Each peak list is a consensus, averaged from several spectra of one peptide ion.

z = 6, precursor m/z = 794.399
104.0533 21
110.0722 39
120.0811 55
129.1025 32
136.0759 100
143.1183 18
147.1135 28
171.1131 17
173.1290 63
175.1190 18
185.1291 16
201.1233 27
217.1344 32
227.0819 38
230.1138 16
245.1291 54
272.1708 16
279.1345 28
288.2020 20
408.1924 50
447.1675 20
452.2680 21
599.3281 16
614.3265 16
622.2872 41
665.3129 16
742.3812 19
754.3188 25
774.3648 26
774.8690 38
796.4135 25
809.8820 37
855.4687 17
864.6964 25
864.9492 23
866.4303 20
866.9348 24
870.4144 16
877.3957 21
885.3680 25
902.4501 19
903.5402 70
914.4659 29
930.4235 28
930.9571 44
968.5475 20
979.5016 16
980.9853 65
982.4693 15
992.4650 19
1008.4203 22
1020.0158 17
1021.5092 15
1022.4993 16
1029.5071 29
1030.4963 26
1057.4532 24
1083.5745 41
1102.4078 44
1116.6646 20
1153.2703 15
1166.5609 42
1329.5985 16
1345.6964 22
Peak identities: 104.05 immonium M | 110.07 immonium H | 129.10 y1-H2O | 136.08 immonium Y | 147.11 y1 | 877.40 b7 | 1008.42 b8 | 1020.02 y17 2+ | 1029.51 y27 3+ | 1116.66 y9
Possible identities:
1. KPYPEM(ox)DMVSIGPTITGPHSPDEQVHIESVGHYWTLLTELLK (prob. 45%)
2. KPYPEMDM(ox)VSIGPTITGPHSPDEQVHIESVGHYWTLLTELLK (prob. 15%)
3. anything else (prob. 40%)
The doubt is over which residue is modified.

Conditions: The sample was prepared from Escherichia coli. The technique used to fragment the peptides was HCD.